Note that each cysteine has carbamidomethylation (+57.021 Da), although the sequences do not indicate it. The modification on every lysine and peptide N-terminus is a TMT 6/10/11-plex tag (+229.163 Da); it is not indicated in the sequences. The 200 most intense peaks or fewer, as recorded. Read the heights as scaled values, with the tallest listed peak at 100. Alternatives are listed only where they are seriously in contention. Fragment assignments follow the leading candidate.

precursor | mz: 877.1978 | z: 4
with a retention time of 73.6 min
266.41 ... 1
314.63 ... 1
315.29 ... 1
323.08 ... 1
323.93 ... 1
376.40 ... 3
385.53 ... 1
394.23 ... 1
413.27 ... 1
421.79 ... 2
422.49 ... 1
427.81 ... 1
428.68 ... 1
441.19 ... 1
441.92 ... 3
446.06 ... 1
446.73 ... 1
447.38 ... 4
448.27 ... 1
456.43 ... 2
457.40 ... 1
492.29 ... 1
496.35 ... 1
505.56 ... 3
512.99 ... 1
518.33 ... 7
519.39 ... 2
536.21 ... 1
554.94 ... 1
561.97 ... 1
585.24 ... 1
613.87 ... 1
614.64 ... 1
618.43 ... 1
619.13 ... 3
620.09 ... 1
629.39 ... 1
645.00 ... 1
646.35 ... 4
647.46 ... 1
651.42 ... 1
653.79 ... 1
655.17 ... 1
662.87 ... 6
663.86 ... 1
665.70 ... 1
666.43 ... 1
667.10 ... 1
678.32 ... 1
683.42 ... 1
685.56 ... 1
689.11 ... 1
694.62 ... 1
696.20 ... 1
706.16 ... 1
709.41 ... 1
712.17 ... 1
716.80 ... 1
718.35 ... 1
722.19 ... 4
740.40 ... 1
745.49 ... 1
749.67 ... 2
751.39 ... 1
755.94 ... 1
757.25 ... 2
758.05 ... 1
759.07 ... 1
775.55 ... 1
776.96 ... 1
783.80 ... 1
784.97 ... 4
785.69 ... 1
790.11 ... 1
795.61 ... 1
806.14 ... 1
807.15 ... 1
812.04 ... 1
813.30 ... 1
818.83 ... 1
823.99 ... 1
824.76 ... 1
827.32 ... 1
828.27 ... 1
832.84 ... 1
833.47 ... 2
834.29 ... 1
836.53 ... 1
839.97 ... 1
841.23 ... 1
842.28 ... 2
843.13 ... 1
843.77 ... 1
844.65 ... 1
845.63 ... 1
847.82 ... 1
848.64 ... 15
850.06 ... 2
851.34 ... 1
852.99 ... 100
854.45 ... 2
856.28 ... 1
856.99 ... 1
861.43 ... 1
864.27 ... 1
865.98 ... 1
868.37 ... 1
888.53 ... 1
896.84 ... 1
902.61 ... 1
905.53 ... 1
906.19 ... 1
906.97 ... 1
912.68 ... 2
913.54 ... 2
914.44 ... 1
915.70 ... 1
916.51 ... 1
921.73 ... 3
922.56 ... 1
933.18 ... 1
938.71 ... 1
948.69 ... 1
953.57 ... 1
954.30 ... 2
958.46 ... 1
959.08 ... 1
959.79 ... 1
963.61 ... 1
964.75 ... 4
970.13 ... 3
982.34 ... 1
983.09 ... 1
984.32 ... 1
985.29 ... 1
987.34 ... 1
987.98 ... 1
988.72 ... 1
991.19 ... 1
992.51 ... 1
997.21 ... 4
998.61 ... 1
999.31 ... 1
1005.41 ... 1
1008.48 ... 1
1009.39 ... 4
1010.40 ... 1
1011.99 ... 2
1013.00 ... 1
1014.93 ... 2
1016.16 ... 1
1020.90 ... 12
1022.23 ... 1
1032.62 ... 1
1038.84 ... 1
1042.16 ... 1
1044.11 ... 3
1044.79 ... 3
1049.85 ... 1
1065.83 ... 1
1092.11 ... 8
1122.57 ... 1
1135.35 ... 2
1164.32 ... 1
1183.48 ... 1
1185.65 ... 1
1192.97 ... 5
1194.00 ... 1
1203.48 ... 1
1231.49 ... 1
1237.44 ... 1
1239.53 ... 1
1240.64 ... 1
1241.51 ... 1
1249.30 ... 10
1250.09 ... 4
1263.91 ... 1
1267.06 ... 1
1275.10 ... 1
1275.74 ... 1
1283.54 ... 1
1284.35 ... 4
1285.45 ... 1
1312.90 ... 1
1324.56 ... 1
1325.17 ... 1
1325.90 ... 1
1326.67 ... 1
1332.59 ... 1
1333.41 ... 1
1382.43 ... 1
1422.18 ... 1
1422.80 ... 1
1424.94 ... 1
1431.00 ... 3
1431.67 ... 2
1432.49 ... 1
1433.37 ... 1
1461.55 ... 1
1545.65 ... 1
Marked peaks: 376.40 (y1), 447.38 (y2), 518.33 (y3), 646.35 (y4), 1009.39 (y7), 505.56 (y7 2+), 441.92 (b6 2+), 848.64 (b14 2+), 1249.30 (b22 2+), 1431.00 (b25 2+), 854.45 (a6), 852.99 (parent-H3PO4 4+), 448.27 (y2 isotope), 519.39 (y3 isotope), 647.46 (y4 isotope), 1010.40 (y7 isotope)
Shortlist:
1) ARPSQLPEQSSSAQQNGSVSDIS(+79.97)PVQAAK 98%
Modifications: phosphorylation on S23
Elemental formula: C138[13C]8H244N41[15N]2O54P
Precursor mass error: +0.2 ppm
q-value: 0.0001
Protein's organism: Mus musculus
Order not fixed by the main ion series: A1-L6, P7-Q14, Q15-I22, S23-V25

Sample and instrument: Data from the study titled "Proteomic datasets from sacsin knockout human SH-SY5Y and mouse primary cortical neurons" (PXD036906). Organism(s): Mus musculus. The protein sample was treated with trypsin for digestion. Fragmentation was done with CID. Low-resolution MS/MS; allow 0.5 m/z on fragment masses.